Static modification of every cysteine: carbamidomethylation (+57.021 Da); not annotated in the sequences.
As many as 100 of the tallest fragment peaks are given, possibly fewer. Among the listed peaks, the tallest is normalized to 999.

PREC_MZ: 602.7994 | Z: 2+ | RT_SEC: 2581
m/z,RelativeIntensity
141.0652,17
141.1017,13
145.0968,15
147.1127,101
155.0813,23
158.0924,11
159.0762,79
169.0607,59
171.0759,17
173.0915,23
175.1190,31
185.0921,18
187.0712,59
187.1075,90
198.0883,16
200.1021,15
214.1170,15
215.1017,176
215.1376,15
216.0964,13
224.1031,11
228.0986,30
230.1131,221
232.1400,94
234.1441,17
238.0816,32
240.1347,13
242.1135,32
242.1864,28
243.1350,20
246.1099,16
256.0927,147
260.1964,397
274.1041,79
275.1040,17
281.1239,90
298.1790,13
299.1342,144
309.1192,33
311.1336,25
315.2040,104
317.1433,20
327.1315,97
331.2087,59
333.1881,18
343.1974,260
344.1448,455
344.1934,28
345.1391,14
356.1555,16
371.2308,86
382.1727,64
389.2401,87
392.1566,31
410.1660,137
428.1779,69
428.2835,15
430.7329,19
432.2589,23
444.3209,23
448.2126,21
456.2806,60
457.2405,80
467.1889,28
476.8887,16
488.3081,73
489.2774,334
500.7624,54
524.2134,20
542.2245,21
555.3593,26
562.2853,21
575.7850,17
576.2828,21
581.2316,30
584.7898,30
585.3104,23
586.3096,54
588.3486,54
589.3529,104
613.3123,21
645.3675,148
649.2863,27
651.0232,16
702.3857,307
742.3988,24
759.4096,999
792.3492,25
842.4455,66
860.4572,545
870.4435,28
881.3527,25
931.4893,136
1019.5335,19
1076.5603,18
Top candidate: EGSATGGGVGTVGR - secure, 99%
Modified residues: none
Elemental formula: C47H81N17O20
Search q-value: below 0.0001
Organism: Bdellovibrio bacteriovorus
Observed mass: 1203.584 Da
Annotated peaks: int. AT-CO (145.0968) | int. AT-H2O (155.0813) | y(1)-NH3 (158.0924) | a(2) (159.0762) | b(2)-H2O (169.0607) | int. AT (173.0915) | y(1) (175.1190) | b(2) (187.0712) | int. GSA-H2O (198.0883) | int. GGV (214.1170) | int. GSA (216.0964) | int. ATG (230.1131) | y(2) (232.1400) | a(3) (246.1099) | b(3)-H2O (256.0927) | b(3) (274.1041) | a(4) (317.1433) | b(4)-H2O (327.1315) | y(3) (331.2087) | b(4) (345.1391) | b(5)-H2O (428.1779) | y(10) 2+ (430.7329) | y(4) (432.2589) | y(5) (489.2774) | y(12)-H2O 2+ (500.7624) | b(7)-H2O (542.2245) | y(6) (588.3486) | y(7) (645.3675) | y(8) (702.3857) | y(9) (759.4096) | y(10)-H2O (842.4455) | y(10) (860.4572) | y(11) (931.4893)

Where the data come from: Experimental condition: organism: Bdellovibrio bacteriovorus; material: cells; extract: whole cell extract; method: Q Exactive, HCD, 120 min gradient. The digesting enzyme was trypsin. The peptide ions were fragmented by HCD.